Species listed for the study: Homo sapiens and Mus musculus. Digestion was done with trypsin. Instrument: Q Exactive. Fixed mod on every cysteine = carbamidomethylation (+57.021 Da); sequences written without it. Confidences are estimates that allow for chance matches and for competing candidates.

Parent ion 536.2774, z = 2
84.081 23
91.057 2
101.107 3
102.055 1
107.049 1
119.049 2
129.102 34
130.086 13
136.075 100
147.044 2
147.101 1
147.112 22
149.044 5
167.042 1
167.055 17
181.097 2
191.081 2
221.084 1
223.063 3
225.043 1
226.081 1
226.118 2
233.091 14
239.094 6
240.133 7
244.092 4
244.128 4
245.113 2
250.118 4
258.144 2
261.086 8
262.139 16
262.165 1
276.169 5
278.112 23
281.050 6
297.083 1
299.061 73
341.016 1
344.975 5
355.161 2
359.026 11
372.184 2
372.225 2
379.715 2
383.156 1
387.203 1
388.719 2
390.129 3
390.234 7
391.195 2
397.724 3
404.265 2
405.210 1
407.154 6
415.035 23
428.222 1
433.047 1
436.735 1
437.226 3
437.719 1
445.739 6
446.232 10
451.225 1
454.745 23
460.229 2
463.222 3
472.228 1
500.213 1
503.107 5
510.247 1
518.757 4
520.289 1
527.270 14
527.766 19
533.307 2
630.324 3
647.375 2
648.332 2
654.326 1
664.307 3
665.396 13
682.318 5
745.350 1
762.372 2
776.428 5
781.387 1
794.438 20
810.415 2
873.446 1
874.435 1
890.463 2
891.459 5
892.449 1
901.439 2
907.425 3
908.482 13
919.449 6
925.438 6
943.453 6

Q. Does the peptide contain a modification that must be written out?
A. Modifications to report: none.

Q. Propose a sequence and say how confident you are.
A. YNEKFKDK (99%)

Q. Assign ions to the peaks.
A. 84.08 is immonium K-NH3 | 101.11 is immonium K | 102.06 is immonium E | 129.10 is y1-H2O | 130.09 is y1-NH3 | 136.08 is immonium Y | 147.11 is y1 | 226.08 is internal NE-H2O | 240.13 is internal EK-H2O | 244.09 is internal NE | 244.13 is y2-H2O | 245.11 is y2-NH3 | 250.12 is a2 | 258.14 is internal EK | 261.09 is b2-NH3 | 262.14 is y2 | 276.17 is internal KF | 278.11 is b2 | 372.18 is internal NEK | 372.23 is y3-H2O | 387.20 is internal EKF-H2O | 388.72 is y6-H2O++ | 390.13 is b3-NH3 | 390.23 is y3 | 391.20 is internal FKD | 397.72 is y6++ | 404.27 is internal KFK | 405.21 is internal EKF | 407.15 is b3 | 445.74 is y7-H2O++ | 446.23 is y7-NH3++ | 454.75 is y7++ | 463.22 is b7++ | 527.27 is parent-H2O++ | 527.77 is parent-NH3++ | 533.31 is internal EKFK | 654.33 is a5 | 664.31 is b5-H2O | 665.40 is y5 | 682.32 is b5 | 776.43 is y6-H2O | 794.44 is y6 | 810.42 is b6 | 890.46 is y7-H2O | 891.46 is y7-NH3 | 907.43 is b7-H2O | 908.48 is y7 | 925.44 is b7

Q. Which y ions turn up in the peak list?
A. y1, y2, y3, y5, y6 and y7.

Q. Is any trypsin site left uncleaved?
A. 2 skipped, after K4 and K6.

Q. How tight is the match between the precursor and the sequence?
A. Using the theoretical m/z of 536.2771, one obtains an error of +0.5 ppm.

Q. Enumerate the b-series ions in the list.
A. b2, b3, b5, b6 and b7.